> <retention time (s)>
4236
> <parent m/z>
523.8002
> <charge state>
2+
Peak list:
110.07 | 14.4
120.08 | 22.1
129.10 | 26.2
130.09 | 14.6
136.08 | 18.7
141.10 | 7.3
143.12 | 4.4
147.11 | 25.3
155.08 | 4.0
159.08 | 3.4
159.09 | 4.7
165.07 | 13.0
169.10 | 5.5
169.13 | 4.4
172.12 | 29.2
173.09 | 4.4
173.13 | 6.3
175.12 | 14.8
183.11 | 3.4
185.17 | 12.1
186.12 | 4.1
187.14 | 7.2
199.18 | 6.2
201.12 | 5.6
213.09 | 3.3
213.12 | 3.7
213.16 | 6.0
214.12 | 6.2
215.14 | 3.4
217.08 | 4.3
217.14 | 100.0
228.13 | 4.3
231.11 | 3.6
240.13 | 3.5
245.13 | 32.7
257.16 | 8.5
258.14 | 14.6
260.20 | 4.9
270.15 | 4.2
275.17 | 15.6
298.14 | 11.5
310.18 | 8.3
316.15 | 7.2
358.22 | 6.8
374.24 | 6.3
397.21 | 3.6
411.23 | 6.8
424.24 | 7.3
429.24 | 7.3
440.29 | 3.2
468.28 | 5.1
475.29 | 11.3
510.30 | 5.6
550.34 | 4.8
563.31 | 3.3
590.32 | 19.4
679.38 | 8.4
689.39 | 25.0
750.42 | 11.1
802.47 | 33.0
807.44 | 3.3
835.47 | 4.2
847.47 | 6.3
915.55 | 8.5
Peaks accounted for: 217.14 is a2; 802.47 is y7; 245.13 is b2; 129.10 is y1-H2O; 147.11 is y1; 689.39 is y6; 590.32 is y5; 275.17 is y2; 258.14 is y2-NH3; 130.09 is y1-NH3; 185.17 is int LV-CO; 298.14 is int VDT-H2O; 475.29 is y4; 257.16 is y2-H2O; 915.55 is y8; 429.24 is int LVDT; 316.15 is int VDT; 358.22 is b3; 374.24 is y3; 173.13 is int TV-CO; 213.16 is int LV; 201.12 is int TV; 228.13 is int VQ; 217.08 is int DT; 183.11 is int TV-H2O
Shortlist:
* MLLVDTVQK - very strong, 99%
Modified residues: none
Calculated mass: 1045.5842 Da
Backbone bonds with an ion: 8 of 8
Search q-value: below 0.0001
Precursor neutral mass: 1045.586 Da
Order not fixed by the main ion series: none

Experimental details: Sample species: Bombyx mori. Sample details: material: whole animal; time: pupa, day 3 post-pupation; stage: pupa. The digest was prepared with trypsin. Fragmentation: HCD; instrument: Orbitrap Exploris 480.